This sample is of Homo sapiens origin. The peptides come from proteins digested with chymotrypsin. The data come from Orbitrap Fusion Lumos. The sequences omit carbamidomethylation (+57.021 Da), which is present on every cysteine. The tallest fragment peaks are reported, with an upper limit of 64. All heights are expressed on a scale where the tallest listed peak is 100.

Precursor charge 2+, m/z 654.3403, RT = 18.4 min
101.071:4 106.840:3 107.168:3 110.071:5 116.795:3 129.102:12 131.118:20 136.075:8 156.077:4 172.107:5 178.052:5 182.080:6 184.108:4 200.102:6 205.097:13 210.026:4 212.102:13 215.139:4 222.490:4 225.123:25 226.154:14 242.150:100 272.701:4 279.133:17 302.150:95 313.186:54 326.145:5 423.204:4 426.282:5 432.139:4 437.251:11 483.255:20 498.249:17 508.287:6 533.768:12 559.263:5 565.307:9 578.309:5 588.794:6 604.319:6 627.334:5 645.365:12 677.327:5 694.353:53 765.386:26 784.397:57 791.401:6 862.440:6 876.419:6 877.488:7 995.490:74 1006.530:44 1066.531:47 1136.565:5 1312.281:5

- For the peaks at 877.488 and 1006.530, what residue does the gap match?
  Subtraction gives 129.042, which matches the residue mass of glutamate (E) (129.043).

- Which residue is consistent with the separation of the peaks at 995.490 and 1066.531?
  The separation is 71.041, consistent with alanine (A) at residue mass 71.037.

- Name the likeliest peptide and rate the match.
  IQAPNPKQEPW
Reliability: firm, 99%

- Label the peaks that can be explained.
  y1 205.10
y2 302.15
y6 784.40
y8 995.49
y8(2+) 498.25
y9 1066.53
y9(2+) 533.77
b2 242.15
b3 313.19
b8 877.49
b9 1006.53
y10-H2O(2+) 588.79
b2-NH3 225.12
int(QA-CO) 172.11
int(PN-CO) 184.11
int(QA) 200.10
int(PN) 212.10
int(PK) 226.15
int(PNPK) 437.25
int(PKQE) 483.26
int(PNPKQ) 565.31
int(PNPKQE) 694.35
Q immonium 101.07

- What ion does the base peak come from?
  Peak m/z 242.150 -> b2: the first 2 residues (IQ), charge 1+.

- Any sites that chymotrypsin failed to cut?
  No, none.

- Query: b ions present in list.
  b2, b3, b8 and b9.

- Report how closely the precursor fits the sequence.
  The calculated value is m/z 654.3408, and the resulting error is -0.7 ppm.